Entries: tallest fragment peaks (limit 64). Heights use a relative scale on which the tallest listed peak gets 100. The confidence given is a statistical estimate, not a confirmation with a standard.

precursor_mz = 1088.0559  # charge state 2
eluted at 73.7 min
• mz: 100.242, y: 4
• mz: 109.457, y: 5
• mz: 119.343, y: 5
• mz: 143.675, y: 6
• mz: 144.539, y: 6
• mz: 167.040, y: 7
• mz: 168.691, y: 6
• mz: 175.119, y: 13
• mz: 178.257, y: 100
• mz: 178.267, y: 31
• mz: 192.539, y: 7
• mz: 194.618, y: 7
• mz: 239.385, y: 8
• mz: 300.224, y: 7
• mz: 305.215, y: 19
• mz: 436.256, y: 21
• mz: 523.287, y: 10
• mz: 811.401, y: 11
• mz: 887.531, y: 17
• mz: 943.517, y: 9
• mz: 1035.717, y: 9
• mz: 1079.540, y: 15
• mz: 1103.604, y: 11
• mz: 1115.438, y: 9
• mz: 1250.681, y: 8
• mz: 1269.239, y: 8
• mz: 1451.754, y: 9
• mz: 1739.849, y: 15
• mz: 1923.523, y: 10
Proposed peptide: (tmtpro)-MSSNSNFSEVTLAGLASR - 90%
PTMs: a TMTpro tag on the N-terminus | Formula: C85[13C]7H152N24[15N]2O32S | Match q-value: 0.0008 | Protein: Supervillin (Svil, Q8K4L3) | Observed mass: 2174.097 Da
Assignments:
• mz: 100.242, y: 4, assignment: none
• mz: 109.457, y: 5, assignment: none
• mz: 119.343, y: 5, assignment: none
• mz: 143.675, y: 6, assignment: none
• mz: 144.539, y: 6, assignment: none
• mz: 167.040, y: 7, assignment: none
• mz: 168.691, y: 6, assignment: none
• mz: 175.119, y: 13, assignment: y(1)
• mz: 178.257, y: 100, assignment: none
• mz: 178.267, y: 31, assignment: none
• mz: 192.539, y: 7, assignment: none
• mz: 194.618, y: 7, assignment: none
• mz: 239.385, y: 8, assignment: none
• mz: 300.224, y: 7, assignment: none
• mz: 305.215, y: 19, assignment: tag ion
• mz: 436.256, y: 21, assignment: b(1)
• mz: 523.287, y: 10, assignment: b(2)
• mz: 811.401, y: 11, assignment: b(5)
• mz: 887.531, y: 17, assignment: y(9)
• mz: 943.517, y: 9, assignment: none
• mz: 1035.717, y: 9, assignment: none
• mz: 1079.540, y: 15, assignment: precursor-NH3++
• mz: 1103.604, y: 11, assignment: y(11)
• mz: 1115.438, y: 9, assignment: none
• mz: 1250.681, y: 8, assignment: y(12)
• mz: 1269.239, y: 8, assignment: none
• mz: 1451.754, y: 9, assignment: y(14)
• mz: 1739.849, y: 15, assignment: y(17)
• mz: 1923.523, y: 10, assignment: none

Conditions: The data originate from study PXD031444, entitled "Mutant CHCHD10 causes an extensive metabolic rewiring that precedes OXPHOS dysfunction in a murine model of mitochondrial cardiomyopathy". Origin (species): Mus musculus. The sample: material: heart. The digesting enzyme was trypsin. Spectra from Orbitrap Fusion Lumos, fragmentation method HCD.